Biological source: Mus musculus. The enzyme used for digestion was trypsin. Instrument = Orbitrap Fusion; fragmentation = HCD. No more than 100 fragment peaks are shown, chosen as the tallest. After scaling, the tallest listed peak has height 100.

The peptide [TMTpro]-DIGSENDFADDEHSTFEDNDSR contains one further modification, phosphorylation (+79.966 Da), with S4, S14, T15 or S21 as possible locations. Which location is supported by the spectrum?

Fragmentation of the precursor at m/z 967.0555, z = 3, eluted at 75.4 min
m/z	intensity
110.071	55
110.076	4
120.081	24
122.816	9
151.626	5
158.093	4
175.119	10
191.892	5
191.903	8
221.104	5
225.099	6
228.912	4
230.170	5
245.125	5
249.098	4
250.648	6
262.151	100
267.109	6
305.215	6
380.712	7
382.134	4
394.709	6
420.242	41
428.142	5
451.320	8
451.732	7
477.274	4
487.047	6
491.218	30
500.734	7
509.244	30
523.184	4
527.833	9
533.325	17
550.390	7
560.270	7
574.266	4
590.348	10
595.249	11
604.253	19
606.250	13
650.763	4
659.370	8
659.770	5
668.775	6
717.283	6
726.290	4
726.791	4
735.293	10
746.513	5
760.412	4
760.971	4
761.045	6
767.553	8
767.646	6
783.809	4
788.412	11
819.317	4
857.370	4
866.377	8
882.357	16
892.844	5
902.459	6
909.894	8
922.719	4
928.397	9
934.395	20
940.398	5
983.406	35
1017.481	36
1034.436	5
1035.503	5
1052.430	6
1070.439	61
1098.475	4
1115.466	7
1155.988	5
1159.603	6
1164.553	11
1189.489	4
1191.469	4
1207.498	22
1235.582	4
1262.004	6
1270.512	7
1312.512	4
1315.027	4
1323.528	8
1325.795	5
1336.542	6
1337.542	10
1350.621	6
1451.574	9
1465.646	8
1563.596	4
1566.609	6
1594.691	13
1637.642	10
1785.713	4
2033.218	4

Site: S4. Peptide: [TMTpro]-DIGS[Phospho]ENDFADDEHSTFEDNDSR. Judged by y_10^2 at 604.253, y_9 at 1070.439 and y_10 at 1207.498, the fit is to S4 and not to S14. y_8 at 983.406, y_9 at 1070.439 and y_10 at 1207.498: consistent with S4, not with T15. The fragment evidence, y_2 at 262.151, y_8 at 983.406 and y_9 at 1070.439, agrees with S4 but not with S21.

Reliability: secure
Explained peaks:
110.071: imm. H
120.081: imm. F
158.093: y_1-17
175.119: y_1
225.099: HS internal
245.125: y_2-17
249.098: EH-18 internal
262.151: y_2
267.109: EH internal
305.215: cleaved tag
382.134: DEH internal
420.242: b_1
491.218: y_4
533.325: b_2
590.348: b_3
595.249: y_10-18^2
604.253: y_10^2
606.250: y_5
659.370: b_4-98
659.770: y_11-18^2
668.775: y_11^2
717.283: y_6-18
726.290: y_12^2
726.791: y_12^2 13C
735.293: y_6
783.809: y_13^2
788.412: b_5-98
819.317: y_14^2
866.377: b_13-98^2
882.357: y_7
892.844: y_15^2
902.459: b_6-98
909.894: b_14-98^2
934.395: precursor-98^3
983.406: y_8
1017.481: b_7-98
1052.430: y_9-18
1070.439: y_9
1098.475: b_17-98^2
1115.466: b_7
1155.988: b_18-98^2
1164.553: b_8-98
1189.489: y_10-18
1191.469: y_21-98^2
1207.498: y_10
1235.582: b_9-98
1262.004: b_19^2
1270.512: b_20-98^2
1336.542: y_11
1337.542: y_11 13C
1350.621: b_10-98
1451.574: y_12
1465.646: b_11-98
1563.596: b_11
1566.609: y_13
1594.691: b_12-98
1637.642: y_14